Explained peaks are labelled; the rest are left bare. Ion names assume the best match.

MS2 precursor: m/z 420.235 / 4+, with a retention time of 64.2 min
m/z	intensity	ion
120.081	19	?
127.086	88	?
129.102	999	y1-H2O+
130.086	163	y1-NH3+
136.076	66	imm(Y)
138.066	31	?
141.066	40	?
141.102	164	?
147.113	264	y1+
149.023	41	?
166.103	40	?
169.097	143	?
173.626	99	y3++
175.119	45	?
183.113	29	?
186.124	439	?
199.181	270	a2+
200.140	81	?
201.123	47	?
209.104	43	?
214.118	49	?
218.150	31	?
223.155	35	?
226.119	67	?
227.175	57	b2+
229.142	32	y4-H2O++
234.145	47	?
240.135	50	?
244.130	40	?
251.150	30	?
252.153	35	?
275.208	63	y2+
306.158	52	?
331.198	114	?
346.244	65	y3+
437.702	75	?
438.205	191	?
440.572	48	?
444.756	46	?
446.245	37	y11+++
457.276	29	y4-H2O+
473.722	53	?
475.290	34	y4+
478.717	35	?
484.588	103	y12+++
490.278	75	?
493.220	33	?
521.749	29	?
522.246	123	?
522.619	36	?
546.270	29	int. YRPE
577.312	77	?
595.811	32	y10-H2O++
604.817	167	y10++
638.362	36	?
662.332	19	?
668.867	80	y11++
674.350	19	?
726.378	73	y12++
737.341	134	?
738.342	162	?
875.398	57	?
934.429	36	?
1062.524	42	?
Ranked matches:
1. LLDKYRPESTEAKK: 99%
Modifications: none
Matched intensity: 46%
Backbone bonds with an ion: 7 of 13
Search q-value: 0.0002
From protein: Large ribosomal subunit protein eL8 (rpl-7A, Q966C6)
Location: 99-112
Organism: Caenorhabditis elegans
Neutral mass: 1676.911 Da

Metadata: The sample material stems from Caenorhabditis elegans. Digested with trypsin. Instrument and fragmentation method: Q Exactive HF, HCD.